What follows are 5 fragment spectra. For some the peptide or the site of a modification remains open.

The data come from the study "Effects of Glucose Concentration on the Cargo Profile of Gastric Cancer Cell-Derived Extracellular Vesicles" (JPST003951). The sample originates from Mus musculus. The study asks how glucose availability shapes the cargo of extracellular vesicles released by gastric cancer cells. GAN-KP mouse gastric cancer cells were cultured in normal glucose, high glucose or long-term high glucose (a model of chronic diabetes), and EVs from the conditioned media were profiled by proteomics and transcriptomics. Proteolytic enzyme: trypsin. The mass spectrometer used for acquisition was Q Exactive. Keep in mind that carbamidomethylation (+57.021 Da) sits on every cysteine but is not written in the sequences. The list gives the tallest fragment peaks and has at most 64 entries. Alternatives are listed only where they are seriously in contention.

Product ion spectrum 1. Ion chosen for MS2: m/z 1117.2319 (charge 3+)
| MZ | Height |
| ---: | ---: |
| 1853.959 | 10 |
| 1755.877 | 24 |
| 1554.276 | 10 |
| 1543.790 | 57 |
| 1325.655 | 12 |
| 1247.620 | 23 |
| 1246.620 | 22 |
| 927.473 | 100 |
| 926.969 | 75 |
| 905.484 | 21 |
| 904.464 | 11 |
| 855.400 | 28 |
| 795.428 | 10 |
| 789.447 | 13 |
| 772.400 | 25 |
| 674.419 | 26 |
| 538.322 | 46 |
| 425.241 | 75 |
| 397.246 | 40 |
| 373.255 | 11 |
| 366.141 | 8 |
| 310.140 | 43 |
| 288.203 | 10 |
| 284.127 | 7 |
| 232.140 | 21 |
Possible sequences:
1) [-17.0265]-QSLILSTSQTTAPDAPPDPTVDQVDDTSIVVR, 0.90
PTMs: cyclisation to pyroglutamate on the N-terminus
Bonds covered: 10 of 31
Protein match: Fibronectin (Fn1, P11276)
Protein's organism: Mus musculus
Peaks accounted for: 927.473 -> y17++ M+1 | 926.969 -> y17++ | 425.241 -> b4 | 1543.790 -> y14 | 538.322 -> b5 | 310.140 -> int PPD | 397.246 -> a4 | 674.419 -> y6 | 772.400 -> y14++ | 1755.877 -> y16 | 1247.620 -> y11 M+1 | 1246.620 -> y11 | 789.447 -> y7 | 904.464 -> y8 | 373.255 -> y3 | 795.428 -> b8-H2O

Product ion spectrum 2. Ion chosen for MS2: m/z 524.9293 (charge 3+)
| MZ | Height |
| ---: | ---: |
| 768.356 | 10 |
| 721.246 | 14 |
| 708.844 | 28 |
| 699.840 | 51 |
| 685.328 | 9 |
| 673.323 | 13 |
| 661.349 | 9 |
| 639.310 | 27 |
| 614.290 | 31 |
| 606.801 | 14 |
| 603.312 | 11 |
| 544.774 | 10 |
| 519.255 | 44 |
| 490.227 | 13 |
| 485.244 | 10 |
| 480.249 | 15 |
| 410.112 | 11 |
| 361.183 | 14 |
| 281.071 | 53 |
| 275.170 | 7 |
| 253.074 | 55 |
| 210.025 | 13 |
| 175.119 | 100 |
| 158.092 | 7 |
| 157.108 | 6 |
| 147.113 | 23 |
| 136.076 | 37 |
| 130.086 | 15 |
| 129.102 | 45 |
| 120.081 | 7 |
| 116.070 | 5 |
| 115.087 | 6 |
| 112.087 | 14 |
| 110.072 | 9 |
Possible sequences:
1) RAQEEAERLEADR, 0.99
PTMs: none
Bonds covered: 9 of 12
Protein match: Ezrin (Ezr, P26040)
Protein's organism: Mus musculus
Peaks accounted for: 175.119 -> y1 | 699.840 -> b12++ | 519.255 -> parent-NH3+++ | 614.290 -> b5 | 708.844 -> y12++ | 480.249 -> y8++ | 606.801 -> b10++ | 112.087 -> imm(R-NH3) | 361.183 -> y3 | 673.323 -> y11++ | 490.227 -> y4 | 603.312 -> y5 | 544.774 -> y9++ | 485.244 -> b4 | 685.328 -> b6 | 158.092 -> y1-NH3 | 157.108 -> y1-H2O

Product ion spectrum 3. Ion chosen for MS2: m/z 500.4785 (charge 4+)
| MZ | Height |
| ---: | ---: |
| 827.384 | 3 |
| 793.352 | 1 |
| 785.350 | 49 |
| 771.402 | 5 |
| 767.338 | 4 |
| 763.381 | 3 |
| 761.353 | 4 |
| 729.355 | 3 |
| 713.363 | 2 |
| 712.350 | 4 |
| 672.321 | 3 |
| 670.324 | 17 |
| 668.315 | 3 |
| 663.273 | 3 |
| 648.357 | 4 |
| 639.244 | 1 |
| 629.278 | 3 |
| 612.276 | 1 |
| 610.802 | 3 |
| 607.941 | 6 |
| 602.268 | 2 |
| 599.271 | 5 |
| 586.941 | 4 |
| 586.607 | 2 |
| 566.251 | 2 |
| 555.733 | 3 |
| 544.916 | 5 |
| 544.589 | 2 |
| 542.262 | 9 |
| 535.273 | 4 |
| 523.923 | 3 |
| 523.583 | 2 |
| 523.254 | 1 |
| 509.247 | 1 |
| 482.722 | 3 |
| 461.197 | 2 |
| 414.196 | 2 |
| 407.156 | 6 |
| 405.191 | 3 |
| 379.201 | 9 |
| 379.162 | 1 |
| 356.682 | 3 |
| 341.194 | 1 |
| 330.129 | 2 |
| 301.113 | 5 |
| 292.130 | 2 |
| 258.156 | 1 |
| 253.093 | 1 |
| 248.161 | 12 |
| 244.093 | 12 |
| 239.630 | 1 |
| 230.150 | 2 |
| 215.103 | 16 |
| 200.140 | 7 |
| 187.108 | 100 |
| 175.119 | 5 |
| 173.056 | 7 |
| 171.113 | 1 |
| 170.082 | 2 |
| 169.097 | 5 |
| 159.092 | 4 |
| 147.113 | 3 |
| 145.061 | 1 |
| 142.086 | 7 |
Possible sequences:
1) IGDQWDKQHDLGHM[+15.9949]M[+15.9949]R, 0.90
PTMs: oxidation on M14 and oxidation on M15
Bonds covered: 6 of 15
Protein match: Fibronectin (Fn1, P11276)
Protein's organism: Mus musculus
Peaks accounted for: 599.271 -> y5-CH4SO | 175.119 -> y1 | 761.353 -> y12-CH4SO++ | 159.092 -> imm(W) | 629.278 -> y15+++ | 827.384 -> y7-CH4SO | 663.273 -> y5 | 405.191 -> y3-CH4SO | 414.196 -> b4 | 171.113 -> b2 | 258.156 -> y2-CH4SO | 612.276 -> b10++ | 793.352 -> y12++

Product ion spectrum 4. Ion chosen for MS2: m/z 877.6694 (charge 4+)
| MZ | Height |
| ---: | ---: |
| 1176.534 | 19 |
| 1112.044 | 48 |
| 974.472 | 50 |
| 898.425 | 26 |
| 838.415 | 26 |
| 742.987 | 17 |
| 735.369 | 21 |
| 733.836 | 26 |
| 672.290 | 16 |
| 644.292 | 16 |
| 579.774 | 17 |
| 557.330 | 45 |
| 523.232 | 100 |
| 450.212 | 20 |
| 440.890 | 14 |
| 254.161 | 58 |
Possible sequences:
1) RPHETGGYM[+15.9949]LECLCLGNGKGEWTCKPIAEK, 0.60
Peaks accounted for: 523.232 -> b9++ | 254.161 -> b2 | 974.472 -> y17++ | 557.330 -> y5 | 898.425 -> b8 | 579.774 -> b10++ | 644.292 -> b11++

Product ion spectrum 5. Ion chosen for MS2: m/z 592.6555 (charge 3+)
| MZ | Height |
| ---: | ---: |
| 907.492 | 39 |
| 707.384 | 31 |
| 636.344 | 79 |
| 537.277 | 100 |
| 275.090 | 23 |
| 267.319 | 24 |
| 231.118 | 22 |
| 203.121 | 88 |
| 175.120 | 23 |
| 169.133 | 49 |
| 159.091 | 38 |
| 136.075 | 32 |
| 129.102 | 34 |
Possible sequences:
1) MVPVSVQQSLAVFSQR, 0.90
PTMs: none
Bonds covered: 6 of 15
Protein match: Programmed cell death 6-interacting protein (Pdcd6ip, Q9WU78)
Protein's organism: Mus musculus
Peaks accounted for: 537.277 -> y4 | 203.121 -> a2 | 636.344 -> y5 | 907.492 -> y8 | 707.384 -> y6 | 175.120 -> y1 | 231.118 -> b2